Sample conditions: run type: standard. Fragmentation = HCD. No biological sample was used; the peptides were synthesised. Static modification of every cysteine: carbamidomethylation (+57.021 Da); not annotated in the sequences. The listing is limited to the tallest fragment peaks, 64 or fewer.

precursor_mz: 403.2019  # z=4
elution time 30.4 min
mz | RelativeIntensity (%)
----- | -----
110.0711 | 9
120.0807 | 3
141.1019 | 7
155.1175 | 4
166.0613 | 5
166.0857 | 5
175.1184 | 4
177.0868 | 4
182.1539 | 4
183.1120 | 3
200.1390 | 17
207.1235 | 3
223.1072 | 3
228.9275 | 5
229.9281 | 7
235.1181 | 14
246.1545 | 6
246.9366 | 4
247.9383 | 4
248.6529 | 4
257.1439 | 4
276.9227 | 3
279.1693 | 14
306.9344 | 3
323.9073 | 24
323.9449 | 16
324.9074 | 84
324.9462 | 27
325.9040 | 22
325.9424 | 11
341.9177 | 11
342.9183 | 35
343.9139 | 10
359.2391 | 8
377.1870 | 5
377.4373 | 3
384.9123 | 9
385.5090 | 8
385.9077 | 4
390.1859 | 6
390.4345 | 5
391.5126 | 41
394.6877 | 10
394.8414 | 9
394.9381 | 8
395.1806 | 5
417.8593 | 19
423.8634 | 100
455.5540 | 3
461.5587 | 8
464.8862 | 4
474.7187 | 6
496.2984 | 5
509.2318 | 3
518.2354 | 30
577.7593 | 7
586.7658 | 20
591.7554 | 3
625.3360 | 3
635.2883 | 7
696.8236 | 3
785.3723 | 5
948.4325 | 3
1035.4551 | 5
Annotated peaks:
- imm. H, 110.0711
- y1, 175.1184
- a2, 200.1390
- int(PH-CO), 207.1235
- int(PH), 235.1181
- y2, 246.1545
- y4(2+), 248.6529
- y3, 359.2391
- y9(3+), 391.5126
- b10(3+), 417.8593
- y10(3+), 423.8634
- b11(3+), 455.5540
- y11(3+), 461.5587
- y7(2+), 474.7187
- y4, 496.2984
- y8-H2O(2+), 509.2318
- y8(2+), 518.2354
- y9-H2O(2+), 577.7593
- y9(2+), 586.7658
- y5, 625.3360
- y10(2+), 635.2883
- y6, 785.3723
- y7, 948.4325
- y8, 1035.4551
Ranking:
  NIIPHSYCEHIAR (high)
Modified residues: only the fixed ones
Chemical formula: C70H108N22O20S
Precursor error: -2.9 ppm
Intensity explained: 45%
Stretches of unproven order: N1-I2